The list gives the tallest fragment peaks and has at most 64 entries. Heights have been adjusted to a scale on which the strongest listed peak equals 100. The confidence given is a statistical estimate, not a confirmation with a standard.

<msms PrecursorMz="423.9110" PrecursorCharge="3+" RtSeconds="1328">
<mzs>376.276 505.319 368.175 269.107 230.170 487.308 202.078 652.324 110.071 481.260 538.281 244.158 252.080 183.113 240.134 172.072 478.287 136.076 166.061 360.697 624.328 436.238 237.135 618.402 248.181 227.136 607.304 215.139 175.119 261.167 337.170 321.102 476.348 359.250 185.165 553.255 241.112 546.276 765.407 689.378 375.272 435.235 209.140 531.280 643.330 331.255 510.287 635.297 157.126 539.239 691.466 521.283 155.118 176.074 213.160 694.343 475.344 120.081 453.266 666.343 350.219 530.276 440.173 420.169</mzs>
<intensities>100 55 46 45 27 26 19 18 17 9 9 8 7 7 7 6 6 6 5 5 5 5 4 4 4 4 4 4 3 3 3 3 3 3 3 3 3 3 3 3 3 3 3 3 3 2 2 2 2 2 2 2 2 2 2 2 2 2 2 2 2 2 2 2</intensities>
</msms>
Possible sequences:
1. MHVIGNLEK[+229.1629] (near certain, 99%)
Formula: C53[13C]4H97N14[15N]O15S
Error: -0.2 ppm
Cleavages seen: 7 of 8
Neutral mass: 1268.711 Da
Order not shown by the fragments: M1-H2
Assigned peaks:
immonium H: 110.071
int. GN: 172.072
int. VI-CO: 185.165
int. HV-CO: 209.140
int. VI: 213.160
intact tag: 230.170
int. HV: 237.135
a2: 241.112
y2-H2O(2+): 244.158
b2: 269.107
int. HVI: 350.219
y1-NH3: 359.250
b3: 368.175
y1: 376.276
a4: 453.266
b4: 481.260
y2-H2O: 487.308
y2: 505.319
a5: 510.287
b5: 538.281
y3: 618.402
a6: 624.328
b6-NH3: 635.297
b6: 652.324
b7: 765.407

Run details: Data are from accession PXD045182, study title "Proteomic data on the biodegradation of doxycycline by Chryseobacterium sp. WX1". The biological material was derived from Chryseobacterium sp. P567. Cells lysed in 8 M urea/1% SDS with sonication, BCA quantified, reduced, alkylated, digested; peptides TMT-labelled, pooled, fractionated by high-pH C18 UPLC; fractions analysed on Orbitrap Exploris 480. Sample conditions: strain: WX1; material: cells; time: 24 h; medium: doxycycline degradation medium. The proteins had been digested by trypsin. Spectra were recorded on Orbitrap Exploris 480 using HCD fragmentation.